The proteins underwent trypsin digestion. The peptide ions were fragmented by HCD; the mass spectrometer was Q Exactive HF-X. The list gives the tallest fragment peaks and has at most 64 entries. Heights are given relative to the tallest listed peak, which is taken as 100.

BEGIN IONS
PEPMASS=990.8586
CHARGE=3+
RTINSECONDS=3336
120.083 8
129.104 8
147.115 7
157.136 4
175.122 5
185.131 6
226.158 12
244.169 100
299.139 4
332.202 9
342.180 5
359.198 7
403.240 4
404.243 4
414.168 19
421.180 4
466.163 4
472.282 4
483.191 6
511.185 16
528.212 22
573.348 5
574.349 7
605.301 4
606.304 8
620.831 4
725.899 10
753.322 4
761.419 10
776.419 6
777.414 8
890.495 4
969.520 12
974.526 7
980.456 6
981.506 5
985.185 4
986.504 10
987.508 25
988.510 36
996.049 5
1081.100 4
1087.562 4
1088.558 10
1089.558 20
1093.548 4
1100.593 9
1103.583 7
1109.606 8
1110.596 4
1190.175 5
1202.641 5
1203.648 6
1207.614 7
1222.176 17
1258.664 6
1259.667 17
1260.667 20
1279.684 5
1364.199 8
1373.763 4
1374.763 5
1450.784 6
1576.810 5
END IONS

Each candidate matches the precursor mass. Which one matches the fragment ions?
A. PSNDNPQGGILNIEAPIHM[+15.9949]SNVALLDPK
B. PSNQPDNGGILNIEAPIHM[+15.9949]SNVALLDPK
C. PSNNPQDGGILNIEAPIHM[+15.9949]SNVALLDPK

Option: A; peptide: PSNDNPQGGILNIEAPIHM[+15.9949]SNVALLDPK. Count of matched b and y ions: 20 for A, 17 for B and 18 for C.

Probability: 0.99
Assigned peaks: 129.104 -> y1-H2O | 147.115 -> y1 | 157.136 -> int(AL-CO) | 185.131 -> int(AL) | 226.158 -> y2-H2O | 244.169 -> y2 | 299.139 -> b3 | 359.198 -> y3 | 414.168 -> b4 | 472.282 -> y4 | 511.185 -> b5-NH3 | 528.212 -> b5 | 620.831 -> y11++ | 725.899 -> y13++ | 753.322 -> b7 | 761.419 -> y14++ | 969.520 -> prec-CH4SO+++ | 980.456 -> b10 | 985.185 -> prec-NH3+++ | 996.049 -> y18++ | 1081.100 -> y20++ | 1093.548 -> b11 | 1103.583 -> y10 | 1109.606 -> y21++ | 1190.175 -> y23-CH4SO++ | 1222.176 -> y23++ | 1364.199 -> b26++ | 1450.784 -> y13